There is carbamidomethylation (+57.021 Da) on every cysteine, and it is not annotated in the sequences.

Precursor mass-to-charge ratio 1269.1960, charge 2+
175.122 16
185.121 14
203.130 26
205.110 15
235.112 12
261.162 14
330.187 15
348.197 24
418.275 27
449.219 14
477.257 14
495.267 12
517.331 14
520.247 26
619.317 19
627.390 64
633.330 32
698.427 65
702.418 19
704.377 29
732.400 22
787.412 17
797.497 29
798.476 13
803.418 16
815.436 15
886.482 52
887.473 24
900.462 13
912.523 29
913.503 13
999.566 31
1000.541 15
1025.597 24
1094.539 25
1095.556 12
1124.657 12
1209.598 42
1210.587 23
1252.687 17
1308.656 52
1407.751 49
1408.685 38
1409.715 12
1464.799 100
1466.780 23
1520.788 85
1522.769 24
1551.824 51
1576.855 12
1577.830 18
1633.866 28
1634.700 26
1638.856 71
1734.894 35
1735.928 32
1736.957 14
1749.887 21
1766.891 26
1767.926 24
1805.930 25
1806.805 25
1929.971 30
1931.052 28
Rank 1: LFSFLYQSSPDQVIDVAPELLR
How sure: 0.90
Mods: none | Elemental formula: C118H181N27O35 | Error: +22.1 ppm | Bonds covered: 14 of 21 | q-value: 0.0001 | Source protein: Importin-4 (IPO4, Q8TEX9) | Position in protein: 1004-1025 | Observed mass: 2536.377 Da | Order not shown by the fragments: L1-F2, Y6-Q7, P10-Q12, P18-L21
Fragment annotation: 175.122 -> y1; 261.162 -> b2; 330.187 -> b3-H2O; 348.197 -> b3; 477.257 -> b4-H2O; 495.267 -> b4; 627.390 -> y5; 698.427 -> y6; 797.497 -> y7; 912.523 -> y8; 1025.597 -> y9; 1095.556 -> y19^2+; 1124.657 -> y10; 1464.799 -> y13; 1551.824 -> y14; 1638.856 -> y15; 1749.887 -> y16-NH3; 1929.971 -> y17

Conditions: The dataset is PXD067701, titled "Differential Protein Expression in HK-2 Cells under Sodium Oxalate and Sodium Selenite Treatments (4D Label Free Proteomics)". The origin of the sample is Homo sapiens. Sample details: strain: HK-2; material: cells. Protease: trypsin. The fragmentation method was HCD, and the measurements were made on Q Exactive.